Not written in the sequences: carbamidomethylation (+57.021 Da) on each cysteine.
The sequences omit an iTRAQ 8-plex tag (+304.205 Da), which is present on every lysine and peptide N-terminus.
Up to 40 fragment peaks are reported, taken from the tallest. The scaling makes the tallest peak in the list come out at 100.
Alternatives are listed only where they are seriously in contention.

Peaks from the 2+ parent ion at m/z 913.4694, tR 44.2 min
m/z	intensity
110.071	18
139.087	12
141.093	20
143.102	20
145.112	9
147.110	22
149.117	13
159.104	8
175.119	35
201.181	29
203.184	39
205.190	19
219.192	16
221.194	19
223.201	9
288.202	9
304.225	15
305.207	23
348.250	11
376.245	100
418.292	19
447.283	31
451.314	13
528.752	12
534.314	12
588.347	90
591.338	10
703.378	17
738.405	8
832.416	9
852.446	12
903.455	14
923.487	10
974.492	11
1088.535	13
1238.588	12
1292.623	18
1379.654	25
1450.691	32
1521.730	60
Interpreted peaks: y1 +R (175.119), y2 +L (288.202), y5 +AQT (588.347), y6 +D (703.378), y7 +E (832.416), y8 +A (903.455), y9 +A (974.492), y10 +N (1088.535), y12 +GF (1292.623), y13 +S (1379.654), y14 +A (1450.691), b1 +A (376.245), b2 +A (447.283), b3 +S (534.314), b4 +G (591.338), b5 +F (738.405), b6 +N (852.446), b7 +A (923.487), b10 +AED (1238.588), b13-NH3 (1521.730), a1 (348.250)
Candidates, best first:
1. AASGFNAAEDAQTLR (firm)
Modified residues: only the fixed ones | Monoisotopic mass: 1824.9273 Da | Error: -1.7 ppm | Matched intensity: 62% | Backbone bonds with an ion: 12 of 14

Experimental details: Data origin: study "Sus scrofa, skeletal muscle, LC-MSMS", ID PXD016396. The sample originates from Sus scrofa domesticus. Recorded for this sample: run type: fraction series; strain: Duroc x Landrace x Large White crossbred; material: longissimus dorsi skeletal muscle; multiplexed diets: control (1.31% lysine), lysine deficiency (0.83% lysine), lysine rescue, pooled reference; fraction: 10. The digesting enzyme was trypsin. Instrument = Orbitrap Fusion; fragmentation = HCD.